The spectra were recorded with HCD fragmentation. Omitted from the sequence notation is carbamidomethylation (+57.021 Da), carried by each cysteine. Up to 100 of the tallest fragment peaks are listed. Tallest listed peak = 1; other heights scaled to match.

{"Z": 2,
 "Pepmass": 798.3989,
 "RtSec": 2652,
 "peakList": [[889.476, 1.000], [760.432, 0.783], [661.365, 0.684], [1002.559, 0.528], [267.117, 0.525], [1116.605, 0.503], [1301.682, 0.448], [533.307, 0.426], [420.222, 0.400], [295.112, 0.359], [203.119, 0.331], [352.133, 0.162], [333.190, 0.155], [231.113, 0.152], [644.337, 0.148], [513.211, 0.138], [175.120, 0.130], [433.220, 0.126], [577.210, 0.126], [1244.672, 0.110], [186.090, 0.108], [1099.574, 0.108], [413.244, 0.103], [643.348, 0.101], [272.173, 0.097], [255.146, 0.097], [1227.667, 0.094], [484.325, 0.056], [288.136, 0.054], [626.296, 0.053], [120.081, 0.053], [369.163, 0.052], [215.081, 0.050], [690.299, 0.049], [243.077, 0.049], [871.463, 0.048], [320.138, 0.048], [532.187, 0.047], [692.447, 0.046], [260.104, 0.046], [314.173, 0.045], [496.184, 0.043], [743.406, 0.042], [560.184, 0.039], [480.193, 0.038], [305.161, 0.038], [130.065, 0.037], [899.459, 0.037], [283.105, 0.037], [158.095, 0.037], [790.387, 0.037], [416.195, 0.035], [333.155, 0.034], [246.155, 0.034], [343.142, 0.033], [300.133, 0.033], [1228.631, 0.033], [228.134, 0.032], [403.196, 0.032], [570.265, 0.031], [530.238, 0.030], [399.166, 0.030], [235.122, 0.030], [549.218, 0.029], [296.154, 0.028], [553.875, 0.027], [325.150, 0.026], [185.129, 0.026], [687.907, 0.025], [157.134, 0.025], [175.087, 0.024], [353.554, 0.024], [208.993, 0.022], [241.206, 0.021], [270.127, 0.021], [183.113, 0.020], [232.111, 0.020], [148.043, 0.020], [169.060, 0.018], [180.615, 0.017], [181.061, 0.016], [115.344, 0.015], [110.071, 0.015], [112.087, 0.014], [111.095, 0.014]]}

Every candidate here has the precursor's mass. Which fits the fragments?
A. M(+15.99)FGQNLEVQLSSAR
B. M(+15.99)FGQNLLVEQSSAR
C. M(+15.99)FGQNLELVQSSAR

A. Per candidate, the matched b and y ions number 15 for A, 12 for B and 13 for C.

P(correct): 99%
Marked peaks: 112.087: imm. R-17, 120.081: imm. F, 158.095: y1-17, 175.120: y1, 228.134: internal-NL, 231.113: b2-64, 246.155: y2, 267.117: a2, 288.136: b3-64, 295.112: b2, 300.133: internal-GQN, 333.155: internal-FGQ, 333.190: y3, 352.133: b3, 403.196: y4-17, 416.195: b4-64, 420.222: y4, 480.193: b4, 530.238: b5-64, 533.307: y5, 577.210: b5-17, 643.348: y6-18, 644.337: y6-17, 661.365: y6, 690.299: b6-17, 743.406: y7-17, 760.432: y7, 871.463: y8-18, 889.476: y8, 1002.559: y9, 1099.574: y10-17, 1116.605: y10, 1244.672: y11, 1301.682: y12